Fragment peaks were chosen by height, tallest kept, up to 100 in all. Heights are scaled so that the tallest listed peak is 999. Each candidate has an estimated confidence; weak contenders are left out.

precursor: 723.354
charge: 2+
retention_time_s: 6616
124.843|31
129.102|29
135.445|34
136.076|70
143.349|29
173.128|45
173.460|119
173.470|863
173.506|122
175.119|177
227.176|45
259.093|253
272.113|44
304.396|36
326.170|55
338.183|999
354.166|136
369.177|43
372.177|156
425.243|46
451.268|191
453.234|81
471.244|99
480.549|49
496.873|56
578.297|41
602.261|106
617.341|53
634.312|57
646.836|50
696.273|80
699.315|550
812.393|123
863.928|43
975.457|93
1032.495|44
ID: EEIVYLPC[Trioxidation]IYR
Confidence: 90%
Modifications: trioxidation on C8
Intensity explained: 61%
Backbone bonds with an ion: 9 of 10
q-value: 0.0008
Measured neutral mass: 1444.693 Da
Annotated peaks: y1 +R (175.119), y2 +Y (338.183), y3 +I (451.268), y4 +C[Trioxidation] (602.261), y5 +P (699.315), y6 +L (812.393), y7 +Y (975.457), b2 +EE (259.093), b3 +I (372.177), b4 +V (471.244), b5 +Y (634.312), b3-H2O (354.166), b4-H2O (453.234), imm(Y) (136.076)

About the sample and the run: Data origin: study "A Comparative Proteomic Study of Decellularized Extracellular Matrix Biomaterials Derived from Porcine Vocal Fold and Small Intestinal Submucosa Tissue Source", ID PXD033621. organism=Sus scrofa. The sample: material: small intestinal submucosa; treatment: decellularized (commercial). Digest: trypsin. Instrument of acquisition: Orbitrap Fusion.